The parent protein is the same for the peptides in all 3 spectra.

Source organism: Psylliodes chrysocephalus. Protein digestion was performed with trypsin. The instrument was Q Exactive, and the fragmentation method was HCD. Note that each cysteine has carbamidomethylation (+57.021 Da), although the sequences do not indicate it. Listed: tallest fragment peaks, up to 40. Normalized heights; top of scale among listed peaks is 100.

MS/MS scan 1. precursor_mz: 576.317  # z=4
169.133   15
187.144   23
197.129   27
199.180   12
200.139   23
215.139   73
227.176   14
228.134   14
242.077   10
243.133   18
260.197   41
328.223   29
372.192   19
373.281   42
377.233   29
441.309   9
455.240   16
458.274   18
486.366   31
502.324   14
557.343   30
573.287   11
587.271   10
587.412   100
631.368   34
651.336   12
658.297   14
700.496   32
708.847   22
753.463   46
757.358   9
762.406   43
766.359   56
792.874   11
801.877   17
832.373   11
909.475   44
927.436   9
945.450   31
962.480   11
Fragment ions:
mz,ion
260.197,y_2 +IK
373.281,y_3 +L
187.144,y_3^2
486.366,y_4 +I
587.412,y_5 +T
700.496,y_6 +L
832.373,b_8
945.450,b_9 +I
651.336,b_12^2 +KVE
708.847,b_13^2 +D
766.359,b_14^2 +D
801.877,b_15^2 +A
242.077,b_3-18
927.436,b_9-18
757.358,b_14-18^2
792.874,b_15-18^2
197.129,TI-18 internal
199.180,IL-28 internal
215.139,TI internal
227.176,IL internal
328.223,LTI internal
441.309,LTIL internal
Match: DSGLKDDTIKVEDDALTILIK, probability 0.99

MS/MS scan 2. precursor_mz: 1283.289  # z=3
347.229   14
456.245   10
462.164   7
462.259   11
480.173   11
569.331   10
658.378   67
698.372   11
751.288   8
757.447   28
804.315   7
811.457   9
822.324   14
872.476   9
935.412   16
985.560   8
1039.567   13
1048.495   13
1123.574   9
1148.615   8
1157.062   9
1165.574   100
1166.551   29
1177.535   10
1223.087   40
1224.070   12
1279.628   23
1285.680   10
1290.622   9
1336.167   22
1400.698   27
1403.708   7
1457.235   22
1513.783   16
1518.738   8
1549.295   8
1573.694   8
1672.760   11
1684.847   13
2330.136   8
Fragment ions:
mz,ion
347.229,y_3 +LSK
462.259,y_4 +D
658.378,y_6 +PV
757.447,y_7 +V
872.476,y_8 +D
985.560,y_9 +L
1148.615,y_10 +Y
1285.680,y_11 +H
1400.698,y_12 +D
1513.783,y_13 +L
2330.136,y_20
1165.574,y_20^2
1223.087,y_21^2 +D
1279.628,y_22^2 +L
1336.167,y_23^2 +L
1457.235,y_25^2 +LE
1549.295,y_27^2 +AL
1684.847,y_30^2 +PSS
480.173,b_5
751.288,b_8 +PSS
822.324,b_9 +A
935.412,b_10 +L
1048.495,b_11 +L
1177.535,b_12 +E
1290.622,b_13 +L
1403.708,b_14 +L
1518.738,b_15 +D
1157.062,y_20-17^2
462.164,b_5-18
804.315,b_9-18
456.245,PSSAL internal
569.331,PSSALL internal
Match: GYSGDPSSALLELLDPEQNSNFLDHYLDVPVDLSK, probability 0.99

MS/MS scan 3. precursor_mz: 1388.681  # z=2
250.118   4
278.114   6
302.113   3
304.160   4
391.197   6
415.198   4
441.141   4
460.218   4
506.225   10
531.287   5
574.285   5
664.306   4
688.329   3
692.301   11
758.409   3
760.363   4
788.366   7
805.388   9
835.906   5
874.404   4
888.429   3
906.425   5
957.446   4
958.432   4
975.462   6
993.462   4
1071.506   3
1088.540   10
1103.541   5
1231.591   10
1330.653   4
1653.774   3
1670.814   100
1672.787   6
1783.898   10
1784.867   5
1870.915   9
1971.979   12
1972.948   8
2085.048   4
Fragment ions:
mz,ion
304.160,y_2 +ER
531.287,y_4 +NL
758.409,y_6 +NL
1103.541,y_9 +SEE
1231.591,y_10 +Q
1330.653,y_11 +V
1670.814,y_14 +PWG
835.906,y_14^2
1783.898,y_15 +L
1870.915,y_16 +S
1971.979,y_17 +T
2085.048,y_18 +L
278.114,b_2 +NY
391.197,b_3 +L
506.225,b_4 +D
692.301,b_5 +W
805.388,b_6 +L
906.425,b_7 +T
993.462,b_8 +S
1653.774,y_14-17
788.366,b_6-17
888.429,b_7-18
975.462,b_8-18
1088.540,b_9-18
250.118,a_2
664.306,a_5
302.113,DW internal
415.198,LDW internal
Match: NYLDWLTSLPWGVQSEENLNLER, probability 0.99

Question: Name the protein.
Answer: Lon protease homolog (PSYICH_LOCUS650, A0A9P0G7C0).

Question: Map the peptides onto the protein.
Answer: NYLDWLTSLPWGVQSEENLNLER (189-211), GYSGDPSSALLELLDPEQNSNFLDHYLDVPVDLSK (327-361), DSGLKDDTIKVEDDALTILIK (410-430).

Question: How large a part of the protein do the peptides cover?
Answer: The peptides cover 79 of the 683 residues, i.e. 12%.